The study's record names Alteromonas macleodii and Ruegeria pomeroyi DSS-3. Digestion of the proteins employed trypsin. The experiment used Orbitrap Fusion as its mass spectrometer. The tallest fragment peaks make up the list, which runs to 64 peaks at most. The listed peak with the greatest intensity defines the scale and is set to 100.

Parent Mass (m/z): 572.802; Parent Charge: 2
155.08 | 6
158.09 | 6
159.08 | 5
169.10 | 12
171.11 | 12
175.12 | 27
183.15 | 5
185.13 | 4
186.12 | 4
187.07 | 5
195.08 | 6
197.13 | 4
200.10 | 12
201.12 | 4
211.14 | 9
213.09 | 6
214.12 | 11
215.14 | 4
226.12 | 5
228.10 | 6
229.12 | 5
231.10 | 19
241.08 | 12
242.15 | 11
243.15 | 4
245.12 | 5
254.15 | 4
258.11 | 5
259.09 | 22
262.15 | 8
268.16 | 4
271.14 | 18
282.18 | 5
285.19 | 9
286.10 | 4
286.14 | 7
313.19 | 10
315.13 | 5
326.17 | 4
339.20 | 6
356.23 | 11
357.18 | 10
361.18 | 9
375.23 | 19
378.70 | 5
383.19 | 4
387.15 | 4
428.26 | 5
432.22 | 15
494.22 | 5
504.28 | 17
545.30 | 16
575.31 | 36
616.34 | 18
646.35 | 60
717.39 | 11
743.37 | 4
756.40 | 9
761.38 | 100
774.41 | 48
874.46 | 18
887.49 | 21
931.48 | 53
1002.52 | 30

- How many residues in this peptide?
  Peptide length = 12 residues.

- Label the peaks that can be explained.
  y(1)+: 175.12
y(2)+: 262.15
y(3)+: 375.23
y(4)+: 504.28
y(5)+: 575.31
y(6)+: 646.35
y(7)+: 761.38
y(8)+: 874.46
y(9)+: 931.48
y(10)+: 1002.52
b(3)+: 214.12
b(4)+: 271.14
y(1)-NH3+: 158.09
y(2)-NH3+: 245.12
y(7)-H2O+: 743.37
a(3)+: 186.12
int DA-CO: 159.08
int GL: 171.11
int DA: 187.07
int AAG: 200.10
int LS: 201.12
int LD: 229.12
int AGL: 242.15
int DAA: 258.11
int GLD: 286.14
int AAGL: 313.19
int AGLD: 357.18
int DAAE: 387.15

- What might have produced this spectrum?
  1) AAAGLDAAELSR, very high, 99%
Likely also present: EEIGTALAGER (2+), giving b(2)+ 259.09, y(3)+ 361.18, y(4)+ 432.22, y(5)+ 545.30, y(6)+ 616.34, y(7)+ 717.39, y(8)+ 774.41, y(9)+ 887.49